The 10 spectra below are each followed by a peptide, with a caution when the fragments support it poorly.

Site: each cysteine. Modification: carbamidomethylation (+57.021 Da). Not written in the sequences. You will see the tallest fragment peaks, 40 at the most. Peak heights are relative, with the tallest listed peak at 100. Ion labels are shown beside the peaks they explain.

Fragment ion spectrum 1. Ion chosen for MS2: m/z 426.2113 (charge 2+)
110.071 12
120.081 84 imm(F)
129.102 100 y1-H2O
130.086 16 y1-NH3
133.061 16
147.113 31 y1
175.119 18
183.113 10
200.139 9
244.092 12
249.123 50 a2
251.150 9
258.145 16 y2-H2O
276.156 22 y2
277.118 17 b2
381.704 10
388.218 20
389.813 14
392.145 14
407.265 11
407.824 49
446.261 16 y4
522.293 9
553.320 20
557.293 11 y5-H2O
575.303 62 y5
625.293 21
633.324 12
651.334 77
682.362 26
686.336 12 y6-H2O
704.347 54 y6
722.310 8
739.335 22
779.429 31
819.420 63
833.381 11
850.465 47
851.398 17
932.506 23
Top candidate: FEEAVEK (confidence 95%)

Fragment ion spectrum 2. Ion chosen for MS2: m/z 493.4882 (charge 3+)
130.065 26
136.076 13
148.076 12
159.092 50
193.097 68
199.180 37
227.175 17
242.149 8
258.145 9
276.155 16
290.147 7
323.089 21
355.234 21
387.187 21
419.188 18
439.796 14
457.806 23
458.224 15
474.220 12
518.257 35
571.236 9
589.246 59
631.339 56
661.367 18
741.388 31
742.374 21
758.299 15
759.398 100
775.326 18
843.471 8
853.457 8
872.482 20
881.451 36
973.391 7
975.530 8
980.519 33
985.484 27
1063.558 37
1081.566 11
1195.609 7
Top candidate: no confident match

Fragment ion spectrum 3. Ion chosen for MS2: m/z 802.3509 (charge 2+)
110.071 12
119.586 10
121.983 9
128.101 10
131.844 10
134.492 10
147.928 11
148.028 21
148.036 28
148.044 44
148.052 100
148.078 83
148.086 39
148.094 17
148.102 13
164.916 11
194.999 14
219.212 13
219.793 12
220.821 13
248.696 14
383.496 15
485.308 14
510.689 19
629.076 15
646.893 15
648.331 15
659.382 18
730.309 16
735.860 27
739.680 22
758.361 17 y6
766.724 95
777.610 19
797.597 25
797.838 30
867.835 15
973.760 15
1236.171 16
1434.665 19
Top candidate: [Acetyl]-MEISEVDEGFYSR (confidence 40%)

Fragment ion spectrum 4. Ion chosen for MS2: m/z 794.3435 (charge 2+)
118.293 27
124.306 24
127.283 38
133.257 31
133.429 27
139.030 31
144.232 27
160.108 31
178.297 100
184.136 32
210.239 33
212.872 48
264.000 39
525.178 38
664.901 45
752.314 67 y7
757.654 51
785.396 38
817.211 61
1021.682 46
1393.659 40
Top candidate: GVCLDQYSATGECK (confidence 55%)

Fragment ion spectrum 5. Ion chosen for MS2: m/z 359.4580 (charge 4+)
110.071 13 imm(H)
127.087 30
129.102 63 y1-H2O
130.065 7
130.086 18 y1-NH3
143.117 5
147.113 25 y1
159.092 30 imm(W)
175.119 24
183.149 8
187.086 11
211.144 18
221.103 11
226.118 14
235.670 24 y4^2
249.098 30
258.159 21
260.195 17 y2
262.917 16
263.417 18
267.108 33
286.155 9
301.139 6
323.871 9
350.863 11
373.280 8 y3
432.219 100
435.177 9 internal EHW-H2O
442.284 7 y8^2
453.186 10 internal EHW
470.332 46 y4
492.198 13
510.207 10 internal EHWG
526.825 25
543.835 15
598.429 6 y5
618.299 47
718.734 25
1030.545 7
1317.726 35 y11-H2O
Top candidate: VEHWGLDKPLLK (confidence 99%)

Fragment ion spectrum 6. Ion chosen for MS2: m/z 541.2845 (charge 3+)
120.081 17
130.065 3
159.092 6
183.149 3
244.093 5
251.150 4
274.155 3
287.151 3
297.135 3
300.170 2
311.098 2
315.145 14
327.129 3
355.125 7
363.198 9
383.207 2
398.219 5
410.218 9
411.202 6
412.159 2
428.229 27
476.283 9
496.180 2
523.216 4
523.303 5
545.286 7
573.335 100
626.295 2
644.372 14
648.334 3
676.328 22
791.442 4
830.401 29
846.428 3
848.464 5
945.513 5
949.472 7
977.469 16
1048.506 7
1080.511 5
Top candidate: no confident match

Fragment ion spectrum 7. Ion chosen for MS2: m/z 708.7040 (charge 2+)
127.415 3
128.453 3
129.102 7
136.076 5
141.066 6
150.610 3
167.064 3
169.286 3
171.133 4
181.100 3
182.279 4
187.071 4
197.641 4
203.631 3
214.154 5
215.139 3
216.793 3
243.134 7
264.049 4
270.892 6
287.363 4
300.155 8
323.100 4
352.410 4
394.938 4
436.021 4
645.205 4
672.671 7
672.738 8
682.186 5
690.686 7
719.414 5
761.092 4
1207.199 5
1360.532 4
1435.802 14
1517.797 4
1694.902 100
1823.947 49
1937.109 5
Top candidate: none found

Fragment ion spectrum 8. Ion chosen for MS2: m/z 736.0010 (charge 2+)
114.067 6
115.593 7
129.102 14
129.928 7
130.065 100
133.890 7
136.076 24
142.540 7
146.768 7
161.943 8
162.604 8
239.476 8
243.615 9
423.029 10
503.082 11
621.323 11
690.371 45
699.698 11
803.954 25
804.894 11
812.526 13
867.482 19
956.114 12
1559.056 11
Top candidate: no peptide assigned

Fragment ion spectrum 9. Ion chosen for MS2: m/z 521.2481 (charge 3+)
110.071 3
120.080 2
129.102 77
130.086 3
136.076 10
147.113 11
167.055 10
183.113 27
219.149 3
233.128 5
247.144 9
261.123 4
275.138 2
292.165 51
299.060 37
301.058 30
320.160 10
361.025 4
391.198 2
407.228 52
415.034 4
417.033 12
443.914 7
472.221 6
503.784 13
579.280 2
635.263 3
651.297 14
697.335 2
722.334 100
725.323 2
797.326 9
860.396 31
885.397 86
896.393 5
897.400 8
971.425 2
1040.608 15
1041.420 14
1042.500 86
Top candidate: not identified

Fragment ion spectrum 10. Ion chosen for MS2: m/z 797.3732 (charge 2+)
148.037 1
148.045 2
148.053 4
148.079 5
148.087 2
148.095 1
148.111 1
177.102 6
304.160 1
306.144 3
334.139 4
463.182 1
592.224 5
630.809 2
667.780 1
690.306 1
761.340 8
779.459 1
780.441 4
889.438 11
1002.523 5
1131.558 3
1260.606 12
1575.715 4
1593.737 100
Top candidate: no peptide assigned

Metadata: organism=Homo sapiens. For digestion, trypsin was used. The peptides were measured on Orbitrap Fusion Lumos. Charge deconvolution was applied to those fragments whose charge was readable.